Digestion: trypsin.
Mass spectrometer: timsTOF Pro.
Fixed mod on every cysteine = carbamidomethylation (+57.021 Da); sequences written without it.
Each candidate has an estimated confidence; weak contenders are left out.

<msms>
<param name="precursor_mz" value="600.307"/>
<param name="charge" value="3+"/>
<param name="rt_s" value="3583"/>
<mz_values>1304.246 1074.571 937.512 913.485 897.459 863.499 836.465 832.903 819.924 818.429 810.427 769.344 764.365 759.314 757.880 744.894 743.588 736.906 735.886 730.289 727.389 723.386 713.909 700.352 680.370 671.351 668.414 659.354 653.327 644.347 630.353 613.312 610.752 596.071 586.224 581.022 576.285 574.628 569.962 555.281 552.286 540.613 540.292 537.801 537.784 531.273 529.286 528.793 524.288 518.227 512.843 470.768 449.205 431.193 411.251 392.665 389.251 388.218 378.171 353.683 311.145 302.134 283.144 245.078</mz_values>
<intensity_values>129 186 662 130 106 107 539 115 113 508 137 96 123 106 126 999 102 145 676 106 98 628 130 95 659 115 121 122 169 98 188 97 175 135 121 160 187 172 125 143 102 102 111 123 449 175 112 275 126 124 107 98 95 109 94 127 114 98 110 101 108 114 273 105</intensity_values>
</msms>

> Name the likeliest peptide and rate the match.
YFETALHTINTGIYR (very strong)

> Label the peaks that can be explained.
ion	m/z
y13^2	744.894
y13-18^2	735.886
y8	937.512
y12^2	680.370
y6	723.386
y7	836.465
y14^2	818.429
y9^2	537.784
a2	283.144
y9	1074.571
internal-ETA	302.134
y6-17^2	353.683
internal-FETA	449.205

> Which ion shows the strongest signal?
m/z 744.894 is assigned as y13^2, that is, the last 13 residues (ETALHTINTGIYR), charge 2+.

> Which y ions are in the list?
y6, y7, y8, y9, y12, y13 and y14.

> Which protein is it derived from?
Glycosyltransferase family protein-like protein (B3G4Q4), residues 70 to 84.

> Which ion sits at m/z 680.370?
m/z 680.370, ion y12^2, the last 12 residues (TALHTINTGIYR), charge 2+.